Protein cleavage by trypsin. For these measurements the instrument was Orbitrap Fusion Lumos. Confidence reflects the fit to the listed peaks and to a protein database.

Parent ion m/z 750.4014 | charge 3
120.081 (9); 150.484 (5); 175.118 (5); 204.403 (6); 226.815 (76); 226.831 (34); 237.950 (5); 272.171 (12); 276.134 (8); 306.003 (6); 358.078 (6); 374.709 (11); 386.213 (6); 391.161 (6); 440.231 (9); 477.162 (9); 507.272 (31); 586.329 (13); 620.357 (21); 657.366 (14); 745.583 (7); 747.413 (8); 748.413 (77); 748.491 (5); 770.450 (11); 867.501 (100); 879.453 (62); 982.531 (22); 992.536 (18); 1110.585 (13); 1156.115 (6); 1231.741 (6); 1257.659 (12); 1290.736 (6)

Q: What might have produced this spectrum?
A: [TMTpro]-SDIQMIFQDPLASLNPR, confident

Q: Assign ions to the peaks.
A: 120.081 -> Imm-F; 175.118 -> y1; 272.171 -> y2; 276.134 -> internal FQ; 386.213 -> y3; 391.161 -> internal FQD; 507.272 -> b2; 586.329 -> y5; 620.357 -> b3; 657.366 -> y6; 748.413 -> b4; 770.450 -> y7; 867.501 -> y8; 879.453 -> b5; 982.531 -> y9; 992.536 -> b6; 1110.585 -> y10; 1257.659 -> y11